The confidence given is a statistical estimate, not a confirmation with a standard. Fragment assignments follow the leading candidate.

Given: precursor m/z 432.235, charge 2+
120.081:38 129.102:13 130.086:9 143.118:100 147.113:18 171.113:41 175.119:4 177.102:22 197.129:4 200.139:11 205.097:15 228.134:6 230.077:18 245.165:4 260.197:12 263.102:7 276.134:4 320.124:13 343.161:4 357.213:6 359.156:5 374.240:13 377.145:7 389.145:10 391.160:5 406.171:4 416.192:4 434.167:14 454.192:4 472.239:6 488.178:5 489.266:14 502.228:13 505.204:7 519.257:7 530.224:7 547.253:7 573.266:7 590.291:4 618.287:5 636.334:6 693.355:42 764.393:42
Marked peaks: y1 (147.113); y2 (260.197); y3 (374.240); y4 (489.266); y5 (636.334); y6 (693.355); y7 (764.393); b2 (171.113); b3 (228.134); y1-H2O (129.102); y1-NH3 (130.086); y3-NH3 (357.213); y4-NH3 (472.239); a2 (143.118); a3 (200.139); int(GF-CO) (177.102); int(GF) (205.097); int(DN) (230.077); int(FD) (263.102); int(AGF) (276.134); int(GFD) (320.124); int(DNI) (343.161); int(FDN) (377.145); int(AGFD) (391.160); int(GFDN) (434.167); imm. F (120.081)
Best hit: VAGFDNIK
Match confidence: confident
Competing matches: none close
Monoisotopic mass: 862.4549 Da
Share of listed intensity explained: 83%
Protein's organism: Synechococcus elongatus
Measured neutral mass: 862.455 Da

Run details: Species sampled: Synechococcus elongatus PCC 7942 = FACHB-805. Conditions of this sample: strain: PCC 7942; material: isolated thylakoid membranes; genotype: wild type; medium: BG11; treatment: growth light (40 µmol photons m-2 s-1); time: 14 days. Cleaved with trypsin. Analysis was carried out on Q Exactive.